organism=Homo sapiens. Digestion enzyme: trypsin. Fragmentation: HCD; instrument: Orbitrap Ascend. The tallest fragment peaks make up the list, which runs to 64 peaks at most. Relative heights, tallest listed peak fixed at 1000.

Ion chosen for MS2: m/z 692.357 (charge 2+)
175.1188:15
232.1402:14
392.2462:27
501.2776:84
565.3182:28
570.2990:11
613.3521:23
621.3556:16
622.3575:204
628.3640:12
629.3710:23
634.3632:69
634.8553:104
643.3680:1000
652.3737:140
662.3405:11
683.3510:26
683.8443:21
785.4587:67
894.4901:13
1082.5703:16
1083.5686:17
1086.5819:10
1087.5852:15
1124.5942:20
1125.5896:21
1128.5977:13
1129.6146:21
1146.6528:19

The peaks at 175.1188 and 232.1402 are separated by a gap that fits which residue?
For a gap of 57.0214, the match is glycine (G), with residue mass 57.0215.

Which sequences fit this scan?
#1 [TMTpro]-SPARS[Phospho]PATGR - 0.99

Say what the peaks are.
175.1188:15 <y1>
232.1402:14 <y2>
392.2462:27 <b1>
501.2776:84 <y5>
565.3182:28 <none>
570.2990:11 <y6-H3PO4>
613.3521:23 <none>
621.3556:16 <none>
622.3575:204 <none>
628.3640:12 <none>
629.3710:23 <none>
634.3632:69 <none>
634.8553:104 <none>
643.3680:1000 <precursor-H3PO4++>
652.3737:140 <none>
662.3405:11 <none>
683.3510:26 <precursor-H2O++>
683.8443:21 <precursor-NH3++>
785.4587:67 <b5-H3PO4>
894.4901:13 <y9-H3PO4>
1082.5703:16 <none>
1083.5686:17 <none>
1086.5819:10 <none>
1087.5852:15 <none>
1124.5942:20 <none>
1125.5896:21 <none>
1128.5977:13 <none>
1129.6146:21 <none>
1146.6528:19 <none>

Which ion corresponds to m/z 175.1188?
The peak at m/z 175.1188 is assigned to y1, which represents the last residue (R), charge 1+.

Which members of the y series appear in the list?
y1, y2 and y5.

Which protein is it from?
Hepatic and glial cell adhesion molecule (HEPACAM, Q14CZ8), residues 364 to 373.